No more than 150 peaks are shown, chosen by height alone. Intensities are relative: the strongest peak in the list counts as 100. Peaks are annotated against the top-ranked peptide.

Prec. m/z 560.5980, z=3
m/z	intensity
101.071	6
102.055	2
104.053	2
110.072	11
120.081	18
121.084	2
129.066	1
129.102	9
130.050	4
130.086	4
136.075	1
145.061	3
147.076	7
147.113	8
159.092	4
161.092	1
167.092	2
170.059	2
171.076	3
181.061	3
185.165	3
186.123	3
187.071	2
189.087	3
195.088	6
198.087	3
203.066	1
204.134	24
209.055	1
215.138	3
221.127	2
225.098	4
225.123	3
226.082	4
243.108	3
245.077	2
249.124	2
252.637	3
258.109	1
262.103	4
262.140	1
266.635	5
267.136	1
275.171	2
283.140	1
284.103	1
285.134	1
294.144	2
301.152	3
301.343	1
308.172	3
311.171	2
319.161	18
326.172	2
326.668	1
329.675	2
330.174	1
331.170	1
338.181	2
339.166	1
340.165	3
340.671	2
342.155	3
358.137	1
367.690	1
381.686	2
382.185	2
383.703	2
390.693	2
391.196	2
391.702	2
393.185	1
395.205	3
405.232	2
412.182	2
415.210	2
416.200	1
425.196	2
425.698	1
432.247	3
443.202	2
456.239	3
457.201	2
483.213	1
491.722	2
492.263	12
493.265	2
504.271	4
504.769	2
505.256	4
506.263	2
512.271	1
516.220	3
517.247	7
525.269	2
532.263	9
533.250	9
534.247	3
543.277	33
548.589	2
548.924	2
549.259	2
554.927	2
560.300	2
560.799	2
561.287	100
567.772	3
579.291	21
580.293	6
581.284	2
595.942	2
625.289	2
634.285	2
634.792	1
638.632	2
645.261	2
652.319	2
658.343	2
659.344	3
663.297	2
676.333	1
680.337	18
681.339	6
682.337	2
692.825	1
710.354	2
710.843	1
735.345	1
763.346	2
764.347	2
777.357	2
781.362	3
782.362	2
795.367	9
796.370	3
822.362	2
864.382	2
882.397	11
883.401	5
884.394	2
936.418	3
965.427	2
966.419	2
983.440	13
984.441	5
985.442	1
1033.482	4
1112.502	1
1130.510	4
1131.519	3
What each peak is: 249.124 = y2, 405.232 = y3, 492.263 = y4, 579.291 = y5, 680.337 = y6, 795.367 = y7, 882.397 = y8, 983.440 = y9, 1130.510 = y10, 634.285 = y11 2+, 243.108 = b2, 777.357 = y7-H2O, 864.382 = y8-H2O, 965.427 = y9-H2O, 483.213 = y9-H2O 2+, 1112.502 = y10-H2O, 625.289 = y11-H2O 2+, 225.098 = b2-H2O, 226.082 = b2-NH3, 338.181 = b3-H2O, 339.166 = b3-NH3, 395.205 = b4-H2O, 532.263 = b5-H2O, 533.250 = b5-NH3, 266.635 = b5-H2O 2+, 340.165 = b6-H2O 2+, 781.362 = b7-NH3, 390.693 = b7-H2O 2+, 491.722 = b9-H2O 2+, 101.071 = a1, 554.927 = parent-NH3 3+, 161.092 = internal TS-CO, 167.092 = internal GH-CO, 171.076 = internal TS-H2O, 189.087 = internal TS, 195.088 = internal GH, 203.066 = internal SD, 285.134 = internal HF, 308.172 = internal LGH, 331.170 = internal SSR, 342.155 = internal GHF, 443.202 = internal GHFT, 104.053 = M immonium, 110.072 = H immonium, 120.081 = F immonium, 121.084 = F immonium iso1, 267.136 = b5-H2O 2+ iso1, 391.196 = b7-H2O 2+ iso1, 493.265 = y4 iso1, 580.293 = y5 iso1, 634.792 = y11 2+ iso1, 681.339 = y6 iso1, 682.337 = y6 iso2, 782.362 = b7-NH3 iso1, 796.370 = y7 iso1, 883.401 = y8 iso1, 984.441 = y9 iso1, 985.442 = y9 iso2, 1131.519 = y10 iso1
Putative peptide: QNLGHFTSDTSSRMV
Conf.: near certain, 99%
Elemental formula: C69H110N22O25S; Precursor error: -0.7 ppm; Explained intensity: 40%; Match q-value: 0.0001; Taxon: Mus musculus; Observed mass: 1678.772 Da; Residues the ladder does not order: Q1-N2, L3-G4, M14-V15

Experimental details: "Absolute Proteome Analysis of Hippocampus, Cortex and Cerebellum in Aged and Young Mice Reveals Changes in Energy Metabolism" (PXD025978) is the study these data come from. Sample origin: Mus musculus. The protein sample was treated with trypsin for digestion. The fragmentation method was HCD, and the measurements were made on Q Exactive HF.